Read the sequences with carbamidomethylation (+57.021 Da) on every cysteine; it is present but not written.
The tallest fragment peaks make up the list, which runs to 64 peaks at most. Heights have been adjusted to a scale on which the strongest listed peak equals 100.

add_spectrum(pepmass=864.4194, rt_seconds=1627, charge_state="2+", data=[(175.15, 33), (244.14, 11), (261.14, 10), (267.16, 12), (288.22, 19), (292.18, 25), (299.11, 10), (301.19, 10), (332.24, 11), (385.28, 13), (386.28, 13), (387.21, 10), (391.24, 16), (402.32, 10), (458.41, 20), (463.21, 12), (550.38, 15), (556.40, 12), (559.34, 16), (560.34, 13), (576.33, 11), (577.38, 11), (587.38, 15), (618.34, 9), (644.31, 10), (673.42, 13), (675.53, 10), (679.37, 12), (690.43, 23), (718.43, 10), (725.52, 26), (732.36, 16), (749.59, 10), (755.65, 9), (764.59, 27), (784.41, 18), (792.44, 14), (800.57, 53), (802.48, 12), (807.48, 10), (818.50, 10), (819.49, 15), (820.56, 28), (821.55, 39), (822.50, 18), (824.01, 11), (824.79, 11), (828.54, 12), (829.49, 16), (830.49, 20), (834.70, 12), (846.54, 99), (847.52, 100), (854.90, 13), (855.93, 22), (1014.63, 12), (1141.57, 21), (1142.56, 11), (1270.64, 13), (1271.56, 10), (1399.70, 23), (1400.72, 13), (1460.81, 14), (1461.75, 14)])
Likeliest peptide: SLKEEGYEIESTTNK
Confidence in the match: almost certain
Lower-ranked matches: n/a
Mods: none; Calculated mass: 1726.8261 Da; Error: -1.1 ppm; Bond coverage: 11 of 14; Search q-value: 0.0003; Observed mass: 1726.824 Da
Assignments: y13++ 764.59 | y12 1399.70 | y10 1141.57 | b4 458.41 | a5 559.34 | b5 587.38 | y5 550.38 | y7 792.44 | y12 M+1 1400.72 | y11 1270.64 | y4 463.21 | y6 679.37 | y10 M+1 1142.56 | y2 261.14 | a3 301.19 | y11 M+1 1271.56 | b6 644.31 | b7 807.48

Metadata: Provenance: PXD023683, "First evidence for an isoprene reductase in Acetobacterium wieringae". Recorded for this sample: organism: enrichment culture (Acetobacterium wieringae and Comamonas sp.); material: cells; medium: H2/bicarbonate minimal medium; treatment: isoprene; time: 10 days. Enzymatic digestion was performed using trypsin. Acquired on Orbitrap Fusion Lumos with HCD. The fragment scans are low resolution (about ±0.5 m/z).